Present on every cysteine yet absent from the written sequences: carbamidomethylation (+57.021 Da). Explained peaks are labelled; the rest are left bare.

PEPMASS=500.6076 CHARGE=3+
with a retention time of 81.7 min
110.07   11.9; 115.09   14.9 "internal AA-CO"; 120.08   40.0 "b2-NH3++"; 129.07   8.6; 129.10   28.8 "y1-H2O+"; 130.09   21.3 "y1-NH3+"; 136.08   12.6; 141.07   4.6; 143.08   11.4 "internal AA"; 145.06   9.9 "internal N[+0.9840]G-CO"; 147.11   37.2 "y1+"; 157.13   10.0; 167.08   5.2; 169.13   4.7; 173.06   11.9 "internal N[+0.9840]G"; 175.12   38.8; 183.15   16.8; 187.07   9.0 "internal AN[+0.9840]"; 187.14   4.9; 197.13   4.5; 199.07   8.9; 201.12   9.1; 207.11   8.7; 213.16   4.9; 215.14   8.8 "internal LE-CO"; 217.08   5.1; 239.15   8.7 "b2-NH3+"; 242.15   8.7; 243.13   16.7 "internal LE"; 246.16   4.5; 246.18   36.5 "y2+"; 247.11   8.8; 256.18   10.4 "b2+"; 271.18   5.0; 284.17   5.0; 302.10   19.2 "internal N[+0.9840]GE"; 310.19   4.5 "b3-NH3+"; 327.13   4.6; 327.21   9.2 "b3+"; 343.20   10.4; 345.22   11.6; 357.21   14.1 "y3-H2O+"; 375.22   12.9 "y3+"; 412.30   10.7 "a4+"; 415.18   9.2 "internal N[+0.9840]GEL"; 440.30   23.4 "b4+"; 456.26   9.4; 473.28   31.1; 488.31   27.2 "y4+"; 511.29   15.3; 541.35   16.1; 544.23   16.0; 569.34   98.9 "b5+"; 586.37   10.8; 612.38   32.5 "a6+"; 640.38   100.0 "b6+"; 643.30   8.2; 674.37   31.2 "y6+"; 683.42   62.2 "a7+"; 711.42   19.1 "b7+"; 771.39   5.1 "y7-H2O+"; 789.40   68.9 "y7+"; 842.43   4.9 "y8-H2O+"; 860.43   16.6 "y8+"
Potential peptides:
1. VRALEAAN[+0.9840]GELEVK [99%]
Modified residues: deamidation on N8; Chemical formula: C64H110N18O23; Source protein: Keratin, type I cytoskeletal 19 (KRT19, P08727); Residues: 98-111; Order not shown by the fragments: V1-R2, G9-E10

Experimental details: Source organism: Homo sapiens. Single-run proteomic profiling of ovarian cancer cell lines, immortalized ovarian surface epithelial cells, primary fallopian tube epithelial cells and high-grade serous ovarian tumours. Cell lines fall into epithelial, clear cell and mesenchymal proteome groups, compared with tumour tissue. Conditions of this sample: material: cell line; strain: OVKATE. Protein cleavage by trypsin. Fragmentation type: HCD.